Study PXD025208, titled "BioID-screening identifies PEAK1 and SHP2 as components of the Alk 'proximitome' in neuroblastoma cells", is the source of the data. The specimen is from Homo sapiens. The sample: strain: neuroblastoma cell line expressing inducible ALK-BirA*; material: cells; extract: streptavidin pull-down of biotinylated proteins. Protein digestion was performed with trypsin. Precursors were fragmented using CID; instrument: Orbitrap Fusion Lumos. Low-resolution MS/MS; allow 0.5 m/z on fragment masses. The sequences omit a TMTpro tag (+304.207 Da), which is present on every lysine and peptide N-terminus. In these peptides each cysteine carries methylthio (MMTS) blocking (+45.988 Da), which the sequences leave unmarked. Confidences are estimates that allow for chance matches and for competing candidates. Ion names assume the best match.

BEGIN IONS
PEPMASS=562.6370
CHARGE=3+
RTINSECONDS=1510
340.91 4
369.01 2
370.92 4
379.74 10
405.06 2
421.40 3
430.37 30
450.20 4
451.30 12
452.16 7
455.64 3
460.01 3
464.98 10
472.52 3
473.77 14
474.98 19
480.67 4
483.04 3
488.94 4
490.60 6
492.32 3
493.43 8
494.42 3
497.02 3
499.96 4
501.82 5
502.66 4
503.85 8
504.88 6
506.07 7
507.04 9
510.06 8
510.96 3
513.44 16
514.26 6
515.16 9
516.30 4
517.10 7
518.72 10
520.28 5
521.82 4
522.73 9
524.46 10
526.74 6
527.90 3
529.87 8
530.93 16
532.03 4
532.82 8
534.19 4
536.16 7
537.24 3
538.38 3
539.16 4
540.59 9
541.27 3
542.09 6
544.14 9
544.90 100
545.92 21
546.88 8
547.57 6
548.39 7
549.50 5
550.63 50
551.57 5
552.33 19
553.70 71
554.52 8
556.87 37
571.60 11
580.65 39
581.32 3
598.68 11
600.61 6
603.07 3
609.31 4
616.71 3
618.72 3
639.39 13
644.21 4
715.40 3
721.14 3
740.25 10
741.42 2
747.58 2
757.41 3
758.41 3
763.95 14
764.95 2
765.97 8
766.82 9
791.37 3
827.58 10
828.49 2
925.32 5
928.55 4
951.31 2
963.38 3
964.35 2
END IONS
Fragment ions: 556.87 parent-18^3, 430.37 b5^2, 552.33 y2, 473.77 b6^2, 639.39 y3, 451.30 y1, 740.25 y4 or b4-18, 827.58 y5, 379.74 b4^2, 524.46 b7^2, 464.98 y6^2 or b6-18^2, 928.55 y6, 644.21 b3, 828.49 y5 13C
Candidate: SDHNTSTSTK
Reliability: high, 99%
Modifications: only the fixed ones
Elemental formula: C57[13C]14H118N16[15N]4O26
Theoretical neutral mass: 1684.8877 Da
Precursor mass error: +0.9 ppm
Matched intensity: 20%
Bonds covered: 7 of 9
From protein: MYND-type zinc finger-containing chromatin reader ZMYND8 (ZMYND8, Q9ULU4)
Protein positions: 1163-1172
Taxon: Homo sapiens
Observed mass: 1684.889 Da